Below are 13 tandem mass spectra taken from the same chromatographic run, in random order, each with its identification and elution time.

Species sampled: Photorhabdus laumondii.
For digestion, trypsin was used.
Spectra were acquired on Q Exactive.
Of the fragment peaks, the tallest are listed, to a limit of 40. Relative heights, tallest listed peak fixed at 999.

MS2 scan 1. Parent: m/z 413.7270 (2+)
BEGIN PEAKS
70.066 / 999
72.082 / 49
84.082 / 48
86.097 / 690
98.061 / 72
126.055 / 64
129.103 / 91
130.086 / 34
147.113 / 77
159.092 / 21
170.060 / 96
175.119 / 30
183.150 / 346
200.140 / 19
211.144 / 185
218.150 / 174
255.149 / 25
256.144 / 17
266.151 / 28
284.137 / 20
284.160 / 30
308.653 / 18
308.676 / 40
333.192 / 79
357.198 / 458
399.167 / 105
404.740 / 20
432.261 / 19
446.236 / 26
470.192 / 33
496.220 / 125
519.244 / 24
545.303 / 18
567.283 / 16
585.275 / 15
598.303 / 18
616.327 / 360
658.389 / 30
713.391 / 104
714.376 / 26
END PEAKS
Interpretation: LPPWDAK
Certainty: almost certain, 99%
Interpreted peaks: imm P at 70.07, imm L/I at 86.10, y_6 2+ at 357.20, y_5 at 616.33, a_2 at 183.15, b_2 at 211.14, y_2 at 218.15, internal PPWD at 496.22, internal PWD at 399.17, y_1-H2O at 129.10, y_1 at 147.11, imm K-NH3 at 84.08, y_1-NH3 at 130.09, y_4 at 519.24, imm W at 159.09, internal PW at 284.14, y_2-H2O at 200.14, y_5 2+ at 308.65, y_5-H2O at 598.30, internal PW-CO at 256.14
Elution time: 28.7 minutes

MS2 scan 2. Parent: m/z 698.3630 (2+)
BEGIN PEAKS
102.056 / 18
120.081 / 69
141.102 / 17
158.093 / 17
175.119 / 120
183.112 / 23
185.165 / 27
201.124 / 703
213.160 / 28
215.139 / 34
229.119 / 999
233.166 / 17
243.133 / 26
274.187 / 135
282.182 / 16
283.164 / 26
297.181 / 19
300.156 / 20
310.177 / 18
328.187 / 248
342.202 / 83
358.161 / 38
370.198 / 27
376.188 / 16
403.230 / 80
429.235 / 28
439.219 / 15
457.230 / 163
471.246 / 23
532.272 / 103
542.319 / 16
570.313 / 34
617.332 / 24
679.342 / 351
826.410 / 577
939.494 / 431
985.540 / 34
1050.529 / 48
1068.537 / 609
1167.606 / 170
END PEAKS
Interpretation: DLVELFFEEVR
Certainty: almost certain, 99%
Interpreted peaks: b_2 at 229.12, a_2 at 201.12, y_8 at 1068.54, y_6 at 826.41, y_7 at 939.49, y_5 at 679.34, b_3 at 328.19, y_9 at 1167.61, b_4 at 457.23, y_2 at 274.19, y_1 at 175.12, y_4 at 532.27, internal LVE at 342.20, y_3 at 403.23, imm F at 120.08, y_8-H2O at 1050.53, internal EEV at 358.16, internal EL-CO at 215.14, b_5 at 570.31, internal LV at 213.16, a_4 at 429.24, internal LV-CO at 185.17, internal EL at 243.13, imm E at 102.06, b_3-H2O at 310.18, y_1-NH3 at 158.09, a_5 at 542.32, b_4-H2O at 439.22
Elution time: 80.2 minutes

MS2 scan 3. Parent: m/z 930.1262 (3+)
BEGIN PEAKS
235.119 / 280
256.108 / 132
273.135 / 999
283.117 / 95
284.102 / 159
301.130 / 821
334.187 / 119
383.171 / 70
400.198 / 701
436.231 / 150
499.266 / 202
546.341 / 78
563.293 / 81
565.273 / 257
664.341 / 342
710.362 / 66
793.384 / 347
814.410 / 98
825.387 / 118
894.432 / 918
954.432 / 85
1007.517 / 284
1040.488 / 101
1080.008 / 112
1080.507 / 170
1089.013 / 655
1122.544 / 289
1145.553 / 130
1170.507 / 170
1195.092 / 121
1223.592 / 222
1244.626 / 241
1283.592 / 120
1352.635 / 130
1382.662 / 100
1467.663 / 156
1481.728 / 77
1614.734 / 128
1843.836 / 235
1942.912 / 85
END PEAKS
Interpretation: NWVVIPHVTQFDETDITEVENFR
Certainty: almost certain, 99%
Interpreted peaks: a_2 at 273.14, y_7 at 894.43, b_2 at 301.13, b_3 at 400.20, y_18 2+ at 1089.01, y_6 at 793.38, y_5 at 664.34, y_9 at 1122.54, y_8 at 1007.52, internal PH at 235.12, y_4 at 565.27, y_21 2+ at 1244.63, y_15 at 1843.84, y_10 at 1223.59, b_4 at 499.27, y_18-NH3 2+ at 1080.51, b_2-NH3 at 284.10, y_12 at 1467.66, y_3 at 436.23, y_19 2+ at 1145.55, y_11 at 1352.64, y_13 at 1614.73, y_20 2+ at 1195.09, internal PHV at 334.19, y_18-H2O 2+ at 1080.01, y_17 2+ at 1040.49, b_2-H2O at 283.12, y_16 at 1942.91, internal PHVTQ at 563.29, b_3-NH3 at 383.17, b_12-NH3 2+ at 710.36
Elution time: 67.2 minutes

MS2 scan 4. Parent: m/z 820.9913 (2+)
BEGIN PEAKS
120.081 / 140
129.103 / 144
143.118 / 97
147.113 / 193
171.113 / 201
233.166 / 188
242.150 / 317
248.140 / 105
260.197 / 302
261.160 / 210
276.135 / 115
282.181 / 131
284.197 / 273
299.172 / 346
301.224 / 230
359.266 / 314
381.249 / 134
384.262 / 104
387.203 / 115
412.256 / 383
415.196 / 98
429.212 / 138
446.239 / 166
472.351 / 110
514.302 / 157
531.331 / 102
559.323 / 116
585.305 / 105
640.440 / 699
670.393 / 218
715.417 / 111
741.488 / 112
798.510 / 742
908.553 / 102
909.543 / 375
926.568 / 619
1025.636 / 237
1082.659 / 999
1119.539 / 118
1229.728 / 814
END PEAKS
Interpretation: LGLQFGVQGTPAIVLK
Certainty: almost certain, 99%
Interpreted peaks: y_11 at 1082.66, y_12 at 1229.73, y_8 at 798.51, y_6 at 640.44, y_9 at 926.57, b_4 at 412.26, y_9-NH3 at 909.54, internal GLQ at 299.17, internal LQ at 242.15, y_3 at 359.27, y_2 at 260.20, b_3 at 284.20, y_10 at 1025.64, y_13-H2O 2+ at 670.39, b_2 at 171.11, y_1 at 147.11, internal GLQF at 446.24, y_1-H2O at 129.10, imm F at 120.08, internal PAIV at 381.25, internal PAI at 282.18, b_5 at 559.32, internal QF at 276.14, y_7 at 741.49, b_7 at 715.42, y_4 at 472.35, internal QF-CO at 248.14, a_4 at 384.26, a_5 at 531.33, y_9-H2O at 908.55, a_2 at 143.12
Elution time: 64.8 minutes

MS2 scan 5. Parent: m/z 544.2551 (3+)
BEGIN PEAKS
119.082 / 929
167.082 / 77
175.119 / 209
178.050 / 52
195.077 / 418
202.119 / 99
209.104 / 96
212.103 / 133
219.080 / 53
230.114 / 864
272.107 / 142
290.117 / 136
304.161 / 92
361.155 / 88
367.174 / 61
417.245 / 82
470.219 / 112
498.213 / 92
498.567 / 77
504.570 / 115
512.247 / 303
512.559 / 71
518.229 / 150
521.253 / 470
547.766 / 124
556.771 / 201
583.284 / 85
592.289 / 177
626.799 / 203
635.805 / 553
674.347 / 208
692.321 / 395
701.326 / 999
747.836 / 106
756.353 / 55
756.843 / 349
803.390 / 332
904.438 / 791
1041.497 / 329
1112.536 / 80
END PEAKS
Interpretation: TQMSAAHTEEQIER
Certainty: almost certain, 99%
Interpreted peaks: y_12 2+ at 701.33, b_2 at 230.11, y_7 at 904.44, y_11 2+ at 635.81, y_8 2+ at 521.25, y_12-H2O 2+ at 692.32, y_13-NH3 2+ at 756.84, y_6 at 803.39, y_8 at 1041.50, y_8-H2O 2+ at 512.25, y_1 at 175.12, y_5 at 674.35, y_11-H2O 2+ at 626.80, y_9 2+ at 556.77, y_10 2+ at 592.29, internal MSA-H2O at 272.11, internal MSA at 290.12, b_2-H2O at 212.10, y_9-H2O 2+ at 547.77, a_2 at 202.12, internal AH at 209.10, y_2 at 304.16, b_3 at 361.16, y_10-H2O 2+ at 583.28, y_3 at 417.25, y_9 at 1112.54, internal SAAH at 367.17, y_13-H2O 2+ at 756.35, internal MS at 219.08
Elution time: 16.6 minutes

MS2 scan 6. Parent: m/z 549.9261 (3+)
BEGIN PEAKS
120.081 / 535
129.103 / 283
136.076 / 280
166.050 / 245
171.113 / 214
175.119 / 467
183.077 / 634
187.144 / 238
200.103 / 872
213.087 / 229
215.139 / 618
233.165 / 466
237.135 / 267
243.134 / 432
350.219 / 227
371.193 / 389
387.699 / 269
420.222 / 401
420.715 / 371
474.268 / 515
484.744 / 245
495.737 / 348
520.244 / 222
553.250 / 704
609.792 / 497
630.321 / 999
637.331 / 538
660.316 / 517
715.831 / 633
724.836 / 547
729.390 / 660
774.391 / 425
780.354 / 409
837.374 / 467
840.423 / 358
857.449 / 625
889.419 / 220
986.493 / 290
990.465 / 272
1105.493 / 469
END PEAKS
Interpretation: AQETLDTDHYGLER
Certainty: almost certain, 99%
Interpreted peaks: b_2 at 200.10, y_9 2+ at 553.25, b_2-NH3 at 183.08, y_12-H2O 2+ at 715.83, internal TL at 215.14, y_12 2+ at 724.84, y_5 at 637.33, y_11 2+ at 660.32, y_4 at 474.27, y_10 2+ at 609.79, y_9 at 1105.49, y_1 at 175.12, internal LE at 243.13, y_6 at 774.39, y_13-NH3 2+ at 780.35, y_8 2+ at 495.74, imm Y at 136.08, y_8 at 990.47, y_6 2+ at 387.70, internal TL-CO at 187.14, y_7 at 889.42, internal GL at 171.11
Elution time: 24.6 minutes

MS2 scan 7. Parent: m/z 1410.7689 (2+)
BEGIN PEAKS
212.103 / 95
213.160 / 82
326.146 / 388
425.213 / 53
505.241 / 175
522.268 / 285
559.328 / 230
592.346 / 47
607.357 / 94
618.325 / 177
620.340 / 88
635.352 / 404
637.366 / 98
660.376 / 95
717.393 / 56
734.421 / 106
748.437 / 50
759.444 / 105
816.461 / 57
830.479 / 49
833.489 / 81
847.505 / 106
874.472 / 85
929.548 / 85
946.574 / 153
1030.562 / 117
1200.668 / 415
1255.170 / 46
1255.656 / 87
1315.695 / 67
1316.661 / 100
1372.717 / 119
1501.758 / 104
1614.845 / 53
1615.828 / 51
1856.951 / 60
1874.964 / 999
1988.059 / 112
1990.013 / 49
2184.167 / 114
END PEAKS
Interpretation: LVVPNNPVIPYIEGDGIGVDVTPAMLK
Certainty: almost certain, 99%
Interpreted peaks: y_18 at 1874.96, y_12 at 1200.67, internal PNNPVI at 635.35, internal PNN at 326.15, internal PNNPV at 522.27, y_5 at 559.33, b_9 at 946.57, y_14 at 1372.72, y_10 at 1030.56, y_21 at 2184.17, y_19 at 1988.06, b_7 at 734.42, y_7 at 759.44, y_15 at 1501.76, b_6 at 637.37, internal PN at 212.10, y_6 at 660.38, b_6-NH3 at 620.34, b_9-NH3 at 929.55, y_8 at 874.47, b_2 at 213.16, b_8 at 833.49, y_13 at 1315.70, y_18-H2O at 1856.95, b_8-NH3 at 816.46, b_7-NH3 at 717.39, internal VPNN at 425.21, y_16 at 1614.85, y_16 13C at 1615.83
Elution time: 74.8 minutes

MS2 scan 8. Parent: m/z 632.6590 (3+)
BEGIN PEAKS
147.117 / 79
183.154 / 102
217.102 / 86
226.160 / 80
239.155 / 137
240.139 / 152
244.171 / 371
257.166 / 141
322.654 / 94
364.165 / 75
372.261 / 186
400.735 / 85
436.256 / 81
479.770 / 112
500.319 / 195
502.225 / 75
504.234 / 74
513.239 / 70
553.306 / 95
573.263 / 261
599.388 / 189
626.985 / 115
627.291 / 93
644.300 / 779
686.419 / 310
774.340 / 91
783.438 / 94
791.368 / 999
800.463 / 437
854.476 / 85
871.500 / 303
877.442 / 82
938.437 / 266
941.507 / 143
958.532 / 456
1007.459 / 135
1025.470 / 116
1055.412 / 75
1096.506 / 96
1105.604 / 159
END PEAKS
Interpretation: KGSDNAAFFSANSVQKPK
Certainty: almost certain, 99%
Interpreted peaks: b_8 at 791.37, b_7 at 644.30, y_9 at 958.53, y_7 at 800.46, y_6 at 686.42, y_8 at 871.50, b_9 at 938.44, b_6 at 573.26, y_4 at 500.32, y_5 at 599.39, y_3 at 372.26, y_10 at 1105.60, y_9-NH3 at 941.51, internal QK at 257.17, b_10-H2O at 1007.46, b_10 at 1025.47, precursor-NH3 3+ at 626.99, y_9 2+ at 479.77, b_11 at 1096.51, y_10 2+ at 553.31, y_7-NH3 at 783.44, b_7 2+ at 322.65, b_8-NH3 at 774.34, y_7 2+ at 400.74, y_8-NH3 at 854.48, y_8 2+ at 436.26, b_5 at 502.23, b_10-H2O 2+ at 504.23, b_10 2+ at 513.24
Elution time: 22.7 minutes

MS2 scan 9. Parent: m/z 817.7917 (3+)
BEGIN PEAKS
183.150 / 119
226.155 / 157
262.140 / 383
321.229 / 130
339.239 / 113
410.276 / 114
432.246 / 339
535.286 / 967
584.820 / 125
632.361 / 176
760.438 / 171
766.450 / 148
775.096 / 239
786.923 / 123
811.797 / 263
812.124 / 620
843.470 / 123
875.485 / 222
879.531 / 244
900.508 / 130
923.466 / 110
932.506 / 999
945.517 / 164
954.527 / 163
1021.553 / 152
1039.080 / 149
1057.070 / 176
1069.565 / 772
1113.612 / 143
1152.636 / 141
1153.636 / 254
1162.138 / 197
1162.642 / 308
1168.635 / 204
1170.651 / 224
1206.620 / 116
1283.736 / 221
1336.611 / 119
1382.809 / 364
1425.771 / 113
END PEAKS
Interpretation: KPLANELLFGSLVHGGSVSIGLDK
Certainty: almost certain, 99%
Interpreted peaks: y_10 at 932.51, y_11 2+ at 535.29, y_11 at 1069.57, precursor-NH3 3+ at 812.12, y_2 at 262.14, b_13 at 1382.81, y_4 at 432.25, y_23 2+ 13C at 1162.64, precursor-H2O 3+ at 811.80, b_11-NH3 at 1153.64, b_8 at 879.53, y_23 3+ at 775.10, b_11 at 1170.65, y_9 at 875.49, b_12 at 1283.74, y_12 at 1168.64, y_23 2+ at 1162.14, y_6 at 632.36, y_21 2+ at 1057.07, b_14 2+ at 760.44, b_19-NH3 2+ at 945.52, b_2 at 226.16, y_20 2+ at 1021.55, b_21 2+ at 1039.08, b_7 at 766.45, y_22 2+ at 1113.61, b_11-H2O at 1152.64, b_3-H2O at 321.23, y_12 2+ at 584.82, y_17 2+ at 843.47, y_16 2+ at 786.92, b_4 at 410.28, b_3 at 339.24, y_15 at 1425.77
Elution time: 61.5 minutes

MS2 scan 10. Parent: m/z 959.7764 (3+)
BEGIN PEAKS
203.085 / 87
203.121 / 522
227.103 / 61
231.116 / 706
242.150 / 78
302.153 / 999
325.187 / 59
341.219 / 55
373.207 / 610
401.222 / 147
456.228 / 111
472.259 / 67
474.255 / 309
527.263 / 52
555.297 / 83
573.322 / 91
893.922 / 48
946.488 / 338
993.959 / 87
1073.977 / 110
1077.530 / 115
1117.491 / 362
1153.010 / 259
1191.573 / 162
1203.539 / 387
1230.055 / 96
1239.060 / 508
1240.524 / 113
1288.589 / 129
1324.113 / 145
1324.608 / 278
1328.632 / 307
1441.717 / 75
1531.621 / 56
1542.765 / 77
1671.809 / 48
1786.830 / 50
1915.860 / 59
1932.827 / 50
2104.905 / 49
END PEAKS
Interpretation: VMAVATASC[+57.0215]AEDETIHNMPFEVTPEK
Certainty: almost certain, 99%
Interpreted peaks: b_3 at 302.15, b_2 at 231.12, y_3 at 373.21, a_2 at 203.12, y_22 2+ at 1239.06, y_21 2+ at 1203.54, y_19 2+ at 1117.49, y_8 at 946.49, y_4 at 474.26, y_11 at 1328.63, y_24 2+ 13C at 1324.61, b_21 2+ at 1153.01, y_10 at 1191.57, b_4 at 401.22, y_24 2+ at 1324.11, y_23 2+ at 1288.59, y_9 at 1077.53, y_18 2+ at 1073.98, y_22-H2O 2+ at 1230.06, internal MA at 203.09, y_17 2+ at 993.96, b_6-H2O at 555.30, internal AVA at 242.15, y_13 at 1542.77, y_12 at 1441.72, b_5 at 472.26, internal PE at 227.10, y_15 at 1786.83, y_15 2+ at 893.92, y_14 at 1671.81
Elution time: 50.5 minutes

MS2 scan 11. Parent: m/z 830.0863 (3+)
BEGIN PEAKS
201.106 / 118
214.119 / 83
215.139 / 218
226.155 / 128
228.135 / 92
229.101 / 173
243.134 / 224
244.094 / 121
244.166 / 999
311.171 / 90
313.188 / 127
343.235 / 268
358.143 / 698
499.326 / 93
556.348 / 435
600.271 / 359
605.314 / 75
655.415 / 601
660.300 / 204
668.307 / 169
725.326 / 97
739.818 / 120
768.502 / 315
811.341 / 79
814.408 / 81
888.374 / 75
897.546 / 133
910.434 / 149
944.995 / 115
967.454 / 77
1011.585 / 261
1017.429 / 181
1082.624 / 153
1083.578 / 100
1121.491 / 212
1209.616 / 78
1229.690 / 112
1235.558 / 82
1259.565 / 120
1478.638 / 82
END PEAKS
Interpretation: IEPMEPGGVGYEFANEIVGGVVPK
Certainty: almost certain, 99%
Interpreted peaks: y_2 at 244.17, internal EPM at 358.14, y_7 at 655.42, y_6 at 556.35, b_5 at 600.27, y_8 at 768.50, y_3 at 343.24, y_10 at 1011.59, b_2 at 243.13, a_2 at 215.14, internal PM at 229.10, y_11 at 1082.62, b_9 at 910.43, y_9 at 897.55, y_2-H2O at 226.16, internal VGGV at 313.19, internal NE at 244.09, b_12 at 1259.57, internal PM-CO at 201.11, y_19 2+ at 945.00, y_12 at 1229.69, y_5 at 499.33, internal PGGV at 311.17, internal GGV at 214.12, b_10 at 967.45
Elution time: 73.1 minutes

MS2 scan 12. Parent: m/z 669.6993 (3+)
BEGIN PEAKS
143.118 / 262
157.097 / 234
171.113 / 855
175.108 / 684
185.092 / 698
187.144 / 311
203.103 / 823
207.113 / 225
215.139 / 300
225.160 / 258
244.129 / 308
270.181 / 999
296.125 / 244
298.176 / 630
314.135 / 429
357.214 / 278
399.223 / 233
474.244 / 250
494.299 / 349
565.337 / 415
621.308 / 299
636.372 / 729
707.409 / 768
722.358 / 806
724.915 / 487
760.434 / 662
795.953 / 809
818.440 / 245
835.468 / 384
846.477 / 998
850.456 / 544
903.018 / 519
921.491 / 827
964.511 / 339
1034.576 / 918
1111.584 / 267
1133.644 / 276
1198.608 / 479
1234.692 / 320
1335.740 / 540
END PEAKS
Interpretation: VAVLPDTISFEQAAASFLK
Certainty: almost certain, 99%
Interpreted peaks: b_3 at 270.18, b_2 at 171.11, y_7 at 707.41, y_6 at 636.37, y_11 at 1198.61, internal PDT at 314.14, y_5 at 565.34, y_8 at 835.47, y_4 at 494.30, y_9 at 964.51, y_10 at 1111.58, a_2 at 143.12, y_9-NH3 2+ at 474.24, y_8-NH3 at 818.44, internal PDT-H2O at 296.13
Probable second peptide in the scan: TTLTAAITTVLAKTFGGNAR [z=3] - b_2 at 203.10, y_6 at 621.31, y_7 at 722.36, y_8 at 850.46, y_9 at 921.49, y_10 at 1034.58, y_11 at 1133.64, y_12 at 1234.69, y_13 at 1335.74
Elution time: 77.7 minutes

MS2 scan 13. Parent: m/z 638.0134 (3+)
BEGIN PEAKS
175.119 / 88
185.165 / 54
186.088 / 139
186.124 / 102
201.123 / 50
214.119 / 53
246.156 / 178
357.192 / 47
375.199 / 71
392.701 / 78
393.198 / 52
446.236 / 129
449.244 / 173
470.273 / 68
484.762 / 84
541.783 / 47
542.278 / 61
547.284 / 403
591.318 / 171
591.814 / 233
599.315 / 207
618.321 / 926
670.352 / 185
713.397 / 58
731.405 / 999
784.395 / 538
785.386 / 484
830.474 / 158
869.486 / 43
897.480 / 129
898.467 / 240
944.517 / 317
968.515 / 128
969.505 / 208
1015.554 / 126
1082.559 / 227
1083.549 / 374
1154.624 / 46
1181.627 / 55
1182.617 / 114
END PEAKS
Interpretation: RAELEANLANVLATAEAR
Certainty: almost certain, 99%
Interpreted peaks: y_7 at 731.41, y_6 at 618.32, b_7 at 784.40, b_7 13C at 785.39, y_5 at 547.28, y_9 at 944.52, b_11 2+ 13C at 591.81, b_10 at 1082.56, b_5 at 599.32, b_6 at 670.35, y_2 at 246.16, b_8 2+ at 449.24, b_11 2+ at 591.32, y_8 at 830.47, internal AN at 186.09, y_4 at 446.24, b_8 at 897.48, b_9 at 968.52, y_10 at 1015.55, internal NV-CO at 186.12, y_1 at 175.12, b_9 2+ at 484.76, b_7 2+ at 392.70, y_3 at 375.20, b_4 at 470.27, b_10 2+ 13C at 542.28, y_7-H2O at 713.40, b_11 at 1181.63, internal NV at 214.12, b_7 2+ 13C at 393.20, b_3 at 357.19, b_10 2+ at 541.78, a_8 at 869.49
Elution time: 56.3 minutes